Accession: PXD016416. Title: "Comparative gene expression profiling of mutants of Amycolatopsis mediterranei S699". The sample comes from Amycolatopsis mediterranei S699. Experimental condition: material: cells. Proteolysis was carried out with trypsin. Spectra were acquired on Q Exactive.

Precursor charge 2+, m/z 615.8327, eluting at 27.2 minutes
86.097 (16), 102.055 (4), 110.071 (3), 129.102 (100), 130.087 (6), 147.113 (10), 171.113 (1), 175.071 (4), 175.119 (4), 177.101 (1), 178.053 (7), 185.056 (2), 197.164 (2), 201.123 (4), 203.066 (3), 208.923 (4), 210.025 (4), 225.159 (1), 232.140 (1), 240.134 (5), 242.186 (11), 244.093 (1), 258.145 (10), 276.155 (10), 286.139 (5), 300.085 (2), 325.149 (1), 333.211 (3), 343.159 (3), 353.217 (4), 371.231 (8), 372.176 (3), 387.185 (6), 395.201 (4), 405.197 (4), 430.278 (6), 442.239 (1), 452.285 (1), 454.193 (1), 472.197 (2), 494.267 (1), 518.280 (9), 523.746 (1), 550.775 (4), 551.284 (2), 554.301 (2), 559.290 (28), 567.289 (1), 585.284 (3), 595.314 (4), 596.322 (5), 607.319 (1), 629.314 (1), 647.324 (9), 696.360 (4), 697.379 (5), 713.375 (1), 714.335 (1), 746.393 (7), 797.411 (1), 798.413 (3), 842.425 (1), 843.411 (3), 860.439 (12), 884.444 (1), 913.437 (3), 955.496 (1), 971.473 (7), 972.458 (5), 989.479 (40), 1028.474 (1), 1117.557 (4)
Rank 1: IKENVELEEK 0.99
Modified residues: none
Theoretical neutral mass: 1229.6503 Da
Precursor mass error: +0.4 ppm
Intensity explained: 75%
From protein: Phosphomethylpyrimidine synthase (thiC, A0A9R0P6K7)
Position in protein: 342-351
Organism: Amycolatopsis mediterranei
Observed mass: 1229.651 Da
Residues whose order the peaks leave open: none
Assigned peaks: imm L/I at 86.097; imm E at 102.055; y1-H2O at 129.102; y1-NH3 at 130.087; y1 at 147.113; b2-NH3 at 225.159; b2 at 242.186; int(EN) at 244.093; y2-H2O at 258.145; y2 at 276.155; int(ENV-H2O) at 325.149; int(ENV) at 343.159; b3-H2O at 353.217; b3 at 371.231; int(ELE) at 372.176; y3-H2O at 387.185; y3 at 405.197; y4 at 518.280; y9-NH3++ at 550.775; y9++ at 559.290; precursor-NH3++ at 607.319; y5-H2O at 629.314; y5 at 647.324; b6-NH3 at 696.360; b6 at 713.375; y6 at 746.393; y7-H2O at 842.425; y7-NH3 at 843.411; y7 at 860.439; y8-H2O at 971.473; y8-NH3 at 972.458; y8 at 989.479